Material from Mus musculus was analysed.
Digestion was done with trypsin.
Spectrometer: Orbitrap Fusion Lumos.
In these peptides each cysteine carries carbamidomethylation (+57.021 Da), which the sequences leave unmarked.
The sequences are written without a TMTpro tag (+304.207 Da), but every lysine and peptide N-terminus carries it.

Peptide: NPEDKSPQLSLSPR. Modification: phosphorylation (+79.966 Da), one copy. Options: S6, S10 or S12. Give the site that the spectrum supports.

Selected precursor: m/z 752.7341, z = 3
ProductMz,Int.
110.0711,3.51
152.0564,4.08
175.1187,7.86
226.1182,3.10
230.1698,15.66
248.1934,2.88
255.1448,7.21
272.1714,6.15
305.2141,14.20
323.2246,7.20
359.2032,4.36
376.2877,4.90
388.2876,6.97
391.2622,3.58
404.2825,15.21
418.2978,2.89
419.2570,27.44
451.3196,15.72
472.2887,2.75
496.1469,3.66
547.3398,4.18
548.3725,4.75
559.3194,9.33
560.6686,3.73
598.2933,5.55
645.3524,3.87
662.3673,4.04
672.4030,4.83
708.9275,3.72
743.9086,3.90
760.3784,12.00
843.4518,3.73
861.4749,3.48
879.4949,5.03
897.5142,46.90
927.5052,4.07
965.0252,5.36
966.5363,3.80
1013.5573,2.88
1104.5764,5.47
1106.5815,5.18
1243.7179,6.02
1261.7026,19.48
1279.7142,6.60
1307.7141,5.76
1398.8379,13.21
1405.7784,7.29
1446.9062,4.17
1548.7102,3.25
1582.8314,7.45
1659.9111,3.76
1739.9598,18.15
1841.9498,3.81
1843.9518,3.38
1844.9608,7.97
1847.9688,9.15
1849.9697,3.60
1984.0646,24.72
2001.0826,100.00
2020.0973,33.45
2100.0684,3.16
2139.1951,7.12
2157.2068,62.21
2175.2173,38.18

Modification site S6, peptide NPEDKS(+79.97)PQLSLSPR. The evidence from y5 at 559.3194, y6 at 672.4030 and y8 at 897.5142 fits S6 and not S10. Localization to S6 is in line with y5 at 559.3194, y6 at 672.4030 and y8 at 897.5142; localization to S12 is not.

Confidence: 99%
Marked peaks:
y1: 175.1187
y2: 272.1714
y3: 359.2032
y4: 472.2887
y5: 559.3194
y6: 672.4030
y8: 897.5142
b1: 419.2570
b3: 645.3524
b4: 760.3784
y2-NH3: 255.1448
y9-H3PO4: 966.5363
y10-H3PO4: 1398.8379
y13-H3PO4: 1739.9598
b6-H3PO4: 1261.7026
b8-H3PO4^2: 743.9086
a1: 391.2622
whole tag: 305.2141